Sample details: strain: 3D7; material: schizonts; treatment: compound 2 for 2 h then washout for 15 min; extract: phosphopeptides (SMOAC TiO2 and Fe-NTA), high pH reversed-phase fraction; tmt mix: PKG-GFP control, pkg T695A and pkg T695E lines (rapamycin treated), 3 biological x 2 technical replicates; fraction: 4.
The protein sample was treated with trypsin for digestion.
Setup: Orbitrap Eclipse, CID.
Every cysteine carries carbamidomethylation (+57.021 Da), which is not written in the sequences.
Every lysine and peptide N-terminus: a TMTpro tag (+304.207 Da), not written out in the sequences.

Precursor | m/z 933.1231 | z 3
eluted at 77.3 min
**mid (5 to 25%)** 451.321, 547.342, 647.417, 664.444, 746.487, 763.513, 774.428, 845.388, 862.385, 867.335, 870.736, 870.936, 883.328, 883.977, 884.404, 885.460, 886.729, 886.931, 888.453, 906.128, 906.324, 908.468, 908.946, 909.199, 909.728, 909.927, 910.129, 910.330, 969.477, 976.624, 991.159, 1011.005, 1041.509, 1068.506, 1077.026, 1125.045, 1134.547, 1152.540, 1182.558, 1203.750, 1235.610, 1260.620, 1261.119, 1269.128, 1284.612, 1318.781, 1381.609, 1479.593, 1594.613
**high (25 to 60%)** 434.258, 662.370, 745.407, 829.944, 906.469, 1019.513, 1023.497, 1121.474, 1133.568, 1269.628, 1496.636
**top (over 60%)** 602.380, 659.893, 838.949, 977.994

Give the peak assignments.
- 451.32: y1
- 664.44: y3
- 763.51: y4
- 976.62: y6
- 1203.75: y8
- 602.38: y8^2
- 1318.78: y9
- 659.89: y9^2
- 774.43: y11^2
- 838.95: y12^2
- 977.99: y14^2
- 1068.51: y15^2
- 1182.56: y17^2
- 434.26: b1
- 547.34: b2
- 662.37: b3
- 1121.47: b6
- 1479.59: b9
- 1594.61: b10
- 647.42: y3-NH3
- 746.49: y4-NH3
- 829.94: y12-H2O^2
- 969.48: y14-NH3^2
- 1019.51: y15-H3PO4^2
- 1077.03: y16-H3PO4^2
- 1133.57: y17-H3PO4^2
- 745.41: b4-H3PO4
- 908.47: b5-H3PO4
- 1023.50: b6-H3PO4
- 1152.54: b7-H3PO4
- 1381.61: b9-H3PO4
- 1496.64: b10-H3PO4
- 1125.05: b17-H3PO4^2

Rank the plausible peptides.
EIDT(ph)YDENDDNINVVGRK (0.99)